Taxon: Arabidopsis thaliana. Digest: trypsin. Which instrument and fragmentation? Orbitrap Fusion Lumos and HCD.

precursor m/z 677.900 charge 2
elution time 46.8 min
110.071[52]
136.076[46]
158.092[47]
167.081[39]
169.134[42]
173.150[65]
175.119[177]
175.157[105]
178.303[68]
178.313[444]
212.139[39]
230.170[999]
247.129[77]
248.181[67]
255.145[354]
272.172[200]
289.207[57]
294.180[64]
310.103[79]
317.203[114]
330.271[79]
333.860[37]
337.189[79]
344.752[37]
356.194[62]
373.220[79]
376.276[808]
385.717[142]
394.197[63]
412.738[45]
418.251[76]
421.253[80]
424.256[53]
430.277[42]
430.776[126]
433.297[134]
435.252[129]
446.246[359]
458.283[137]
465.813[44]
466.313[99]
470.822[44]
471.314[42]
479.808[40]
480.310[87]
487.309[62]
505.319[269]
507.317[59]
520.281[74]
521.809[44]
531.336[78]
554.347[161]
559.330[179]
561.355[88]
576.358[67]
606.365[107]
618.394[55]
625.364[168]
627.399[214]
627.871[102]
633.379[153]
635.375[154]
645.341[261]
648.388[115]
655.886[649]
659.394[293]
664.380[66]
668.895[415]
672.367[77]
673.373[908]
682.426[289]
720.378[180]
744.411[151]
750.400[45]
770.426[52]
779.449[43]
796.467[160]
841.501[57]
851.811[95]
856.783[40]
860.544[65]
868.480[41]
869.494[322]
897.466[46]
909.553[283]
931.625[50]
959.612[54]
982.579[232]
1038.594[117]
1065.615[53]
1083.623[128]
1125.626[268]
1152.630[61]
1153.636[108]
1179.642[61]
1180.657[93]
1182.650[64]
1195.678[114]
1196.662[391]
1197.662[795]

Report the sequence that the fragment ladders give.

The precursor is at m/z 677.900, its charge is 2+, and its neutral mass is 1353.785 Da.

y series read C-terminus first; origin at water plus a proton (19.018):
y1 175.119: +156.101 = R
y2 272.172: +97.053 = P
y3 373.220: +101.048 = T
y 682.426: +309.206 = an open gap
y 796.467: +114.041 = N
y 909.553: +113.086 = L/I
y 1038.594: +129.041 = E
MH+ exceeds the last y ion by 316.20, corresponding to S with the terminal +229.16

The b ladder begins at 1.007 (a proton) and is read from the N-terminus:
b1 317.203: +316.196 = S with the terminal +229.16
b2 446.246: +129.043 = E
b3 559.330: +113.084 = L/I
b4 673.373: +114.043 = N
b5 770.426: +97.053 = P
b6 869.494: +99.068 = V
b7 982.579: +113.085 = L/I
b8 1083.623: +101.044 = T
Final b -> MH+ less water: 253.16 = a gap that could be P + R

The matching sequence is (tmt)-SEINPVLTPR, which has a calculated mass of 1353.782 Da. The ladders do not distinguish L from I.

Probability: 99%
Fragment assignments: 230.170 (intact tag), 673.373 (b(4)), 668.895 (precursor-H2O(2+)), 446.246 (b(2)), 255.145 (y(2)-NH3), 869.494 (b(6)), 682.426 (y(6)), 909.553 (y(8)), 982.579 (b(7)), 272.172 (y(2)), 559.330 (b(3)), 175.119 (y(1)), 796.467 (y(7)), 1083.623 (b(8)), 1038.594 (y(9)), 317.203 (b(1)), 373.220 (y(3)), 531.336 (a(3)), 418.251 (a(2)), 356.194 (y(3)-NH3), 841.501 (a(6)), 289.207 (a(1)), 424.256 (internal INPV), 1065.615 (b(8)-H2O), 770.426 (b(5)), 158.092 (y(1)-NH3), 779.449 (y(7)-NH3)